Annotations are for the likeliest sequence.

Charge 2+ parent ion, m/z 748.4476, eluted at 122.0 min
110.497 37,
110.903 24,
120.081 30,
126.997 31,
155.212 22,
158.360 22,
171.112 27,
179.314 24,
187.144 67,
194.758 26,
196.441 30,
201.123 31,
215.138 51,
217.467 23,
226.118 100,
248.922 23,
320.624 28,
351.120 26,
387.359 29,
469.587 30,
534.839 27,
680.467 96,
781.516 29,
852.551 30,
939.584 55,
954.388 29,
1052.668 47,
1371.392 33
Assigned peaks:
120.081  imm. F
680.467  y6
781.516  y7
852.551  y8
939.584  y9
1052.668  y10
Rank 1: AFPQLSATPPLLLK
Posterior probability: 0.90
Alternatives: n/a
Molecular formula: C72H118N16O18
Share of listed intensity explained: 28%
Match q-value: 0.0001
Source protein: Uncharacterized LOC115589785 (LOC115589785, A0A671TPH1)
Location: 498-511
Taxon: Sparus aurata
Precursor neutral mass: 1494.881 Da

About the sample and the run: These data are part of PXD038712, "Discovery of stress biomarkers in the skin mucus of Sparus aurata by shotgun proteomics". The sample comes from Sparus aurata. Experimental condition: material: skin mucus; treatment: hypoxia. Protein cleavage by trypsin. Spectrometer: Q Exactive.